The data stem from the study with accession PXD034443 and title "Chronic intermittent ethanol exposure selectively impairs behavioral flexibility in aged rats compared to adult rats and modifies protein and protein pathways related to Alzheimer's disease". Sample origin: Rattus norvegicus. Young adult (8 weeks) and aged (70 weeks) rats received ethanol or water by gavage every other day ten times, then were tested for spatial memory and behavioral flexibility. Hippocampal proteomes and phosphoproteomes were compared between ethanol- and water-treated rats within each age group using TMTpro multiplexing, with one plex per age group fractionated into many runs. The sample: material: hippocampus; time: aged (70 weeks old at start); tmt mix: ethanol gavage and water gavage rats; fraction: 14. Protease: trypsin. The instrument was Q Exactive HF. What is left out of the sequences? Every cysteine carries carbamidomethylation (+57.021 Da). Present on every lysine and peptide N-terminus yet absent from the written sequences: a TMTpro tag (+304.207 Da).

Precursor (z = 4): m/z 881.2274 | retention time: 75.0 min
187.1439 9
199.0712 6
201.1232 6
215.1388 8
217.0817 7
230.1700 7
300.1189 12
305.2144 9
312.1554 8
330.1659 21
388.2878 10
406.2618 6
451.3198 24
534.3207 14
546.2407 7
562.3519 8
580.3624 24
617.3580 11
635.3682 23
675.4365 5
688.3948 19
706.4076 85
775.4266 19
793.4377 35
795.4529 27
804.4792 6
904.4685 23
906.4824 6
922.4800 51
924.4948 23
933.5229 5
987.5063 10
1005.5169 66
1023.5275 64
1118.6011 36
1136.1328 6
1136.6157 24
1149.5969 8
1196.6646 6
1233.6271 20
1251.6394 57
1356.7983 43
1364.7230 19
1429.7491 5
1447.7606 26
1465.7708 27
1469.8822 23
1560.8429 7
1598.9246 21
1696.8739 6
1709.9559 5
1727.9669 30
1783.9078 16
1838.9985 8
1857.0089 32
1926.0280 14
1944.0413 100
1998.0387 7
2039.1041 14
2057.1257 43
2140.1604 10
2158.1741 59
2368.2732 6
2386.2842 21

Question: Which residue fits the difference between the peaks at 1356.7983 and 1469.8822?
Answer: gap=113.0839; residue=leucine or isoleucine (L/I); residue mass=113.0841

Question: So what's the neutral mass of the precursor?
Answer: Mass (neutral) 3520.880 Da, computed as (m/z − 1.00728) × 4.

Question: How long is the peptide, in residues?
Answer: A total of 23 residues.

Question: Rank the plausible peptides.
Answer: TQTASETLDITISEEEIKESQEK
Estimated probability: 99%

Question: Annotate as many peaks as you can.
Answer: y11 (1944.0413) | b4 (706.4076) | b7-H2O (1005.5169) | b7 (1023.5275) | y13 (2158.1741) | b9 (1251.6394) | b6 (922.4800) | y6 (1356.7983) | y12 (2057.1257) | b8-H2O (1118.6011) | b5 (793.4377) | y10 (1857.0089) | y9 (1727.9669) | b11 (1465.7708) | y4 (795.4529) | b11-H2O (1447.7606) | y1 (451.3198) | y2 (580.3624) | b8 (1136.6157) | y5 (924.4948) | y7 (1469.8822) | b3 (635.3682) | b6-H2O (904.4685) | internal TLD (330.1659) | y8 (1598.9246) | y15 (2386.2842) | b9-H2O (1233.6271) | b10 (1364.7230) | b5-H2O (775.4266) | b4-H2O (688.3948) | b2 (534.3207) | y12-H2O (2039.1041) | y11-H2O (1926.0280) | b3-H2O (617.3580) | y13-H2O (2140.1604) | internal TL-CO (187.1439) | cleaved tag (305.2144) | internal TL (215.1388) | internal TLD-H2O (312.1554) | y10-H2O (1838.9985) | y2-H2O (562.3519) | internal SE (217.0817) | b12-H2O (1560.8429) | internal EEIK (804.4792) | y14²⁺ (1136.1328) | y15-H2O (2368.2732) | y5-H2O (906.4824) | internal SE-H2O (199.0712) | internal IS (201.1232) | b1 (406.2618) | y9-H2O (1709.9559) | internal EIK (675.4365)

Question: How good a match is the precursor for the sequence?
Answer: The m/z calculates to 881.2277, so the error is -0.4 ppm.